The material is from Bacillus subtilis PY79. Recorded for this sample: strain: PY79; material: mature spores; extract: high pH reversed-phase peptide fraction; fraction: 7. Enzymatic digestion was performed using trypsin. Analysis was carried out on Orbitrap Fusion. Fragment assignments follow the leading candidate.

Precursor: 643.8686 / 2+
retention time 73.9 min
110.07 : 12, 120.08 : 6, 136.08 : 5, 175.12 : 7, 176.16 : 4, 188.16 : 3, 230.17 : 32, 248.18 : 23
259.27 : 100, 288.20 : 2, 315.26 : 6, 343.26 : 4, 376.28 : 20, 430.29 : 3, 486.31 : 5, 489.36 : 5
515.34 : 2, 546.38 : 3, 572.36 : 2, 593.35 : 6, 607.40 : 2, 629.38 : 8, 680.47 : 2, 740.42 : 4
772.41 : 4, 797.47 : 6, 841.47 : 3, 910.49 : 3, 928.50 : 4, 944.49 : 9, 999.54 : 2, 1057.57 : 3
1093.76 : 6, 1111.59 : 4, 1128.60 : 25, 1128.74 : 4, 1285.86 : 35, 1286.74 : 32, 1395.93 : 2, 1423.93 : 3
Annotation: 175.12 (y1), 288.20 (y2), 944.49 (y8), 343.26 (b1), 430.29 (b2), 593.35 (b3), 740.42 (b4), 841.47 (b5), 928.50 (b6), 999.54 (b7), 910.49 (b6-H2O), 315.26 (a1), 1286.74 (prec), 120.08 (immonium F), 136.08 (immonium Y), 230.17 (intact tag)
First choice: [TMT6plex]-ISYFTSALR - 99%
Modified residues: a TMT 6/10/11-plex tag on the N-terminus; Elemental formula: C57[13C]4H96N13[15N]O16; Calculated monoisotopic mass: 1285.7233 Da; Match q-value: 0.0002; Species: Bacillus subtilis